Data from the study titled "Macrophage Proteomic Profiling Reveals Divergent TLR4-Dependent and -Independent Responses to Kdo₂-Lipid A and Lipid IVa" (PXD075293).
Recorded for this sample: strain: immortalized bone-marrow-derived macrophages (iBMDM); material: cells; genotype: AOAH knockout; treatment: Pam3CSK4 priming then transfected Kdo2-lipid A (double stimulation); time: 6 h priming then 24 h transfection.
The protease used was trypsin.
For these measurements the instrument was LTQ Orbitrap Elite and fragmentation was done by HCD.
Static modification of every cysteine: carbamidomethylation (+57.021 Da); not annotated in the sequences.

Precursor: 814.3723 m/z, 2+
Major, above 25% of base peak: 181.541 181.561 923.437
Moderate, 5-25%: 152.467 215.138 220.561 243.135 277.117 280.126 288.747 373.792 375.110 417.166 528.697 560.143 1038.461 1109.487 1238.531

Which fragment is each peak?
y2 (280.126); y7 (923.437); y8 (1038.461); y9 (1109.487); y10 (1238.531); b2 (243.135); a2 (215.138)

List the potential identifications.
ELFEADPERFNNF, 99%

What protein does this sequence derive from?
Glucose-6-phosphate isomerase (Gpi, P06745), residues 28 to 40; it is shared, with other genes numbering 1.

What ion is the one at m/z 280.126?
m/z 280.126 is due to y2, that is, the last 2 residues (NF), charge 1+.

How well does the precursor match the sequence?
The calculated value is m/z 814.3730, and the resulting error is -0.9 ppm.

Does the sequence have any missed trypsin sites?
Missed cleavage count: 1; located after R9.